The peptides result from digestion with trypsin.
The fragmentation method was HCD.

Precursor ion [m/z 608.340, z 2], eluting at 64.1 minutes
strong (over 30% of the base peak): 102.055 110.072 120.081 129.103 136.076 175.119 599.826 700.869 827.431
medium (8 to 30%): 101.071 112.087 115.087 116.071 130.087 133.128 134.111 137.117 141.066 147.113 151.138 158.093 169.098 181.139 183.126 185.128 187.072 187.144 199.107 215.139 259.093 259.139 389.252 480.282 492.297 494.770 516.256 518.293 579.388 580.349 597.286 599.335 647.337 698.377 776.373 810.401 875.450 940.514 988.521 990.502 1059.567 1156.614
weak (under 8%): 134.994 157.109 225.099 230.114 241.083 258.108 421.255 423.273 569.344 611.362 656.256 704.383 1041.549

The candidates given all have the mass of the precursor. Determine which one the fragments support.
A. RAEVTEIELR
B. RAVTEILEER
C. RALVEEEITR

Answer C: RALVEEEITR.

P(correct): 99%
What each peak is:
102.055: imm(E)
112.087: imm(R-17)
157.109: y1-18
158.093: y1-17
175.119: y1
259.139: y2-17
389.252: y3
423.273: b4-17
494.770: y8^2
518.293: y4
569.344: b5
599.335: parent-18^2
599.826: parent-17^2
647.337: y5
698.377: b6
776.373: y6
810.401: b7-17
827.431: b7
875.450: y7
940.514: b8
988.521: y8
1041.549: b9
1059.567: y9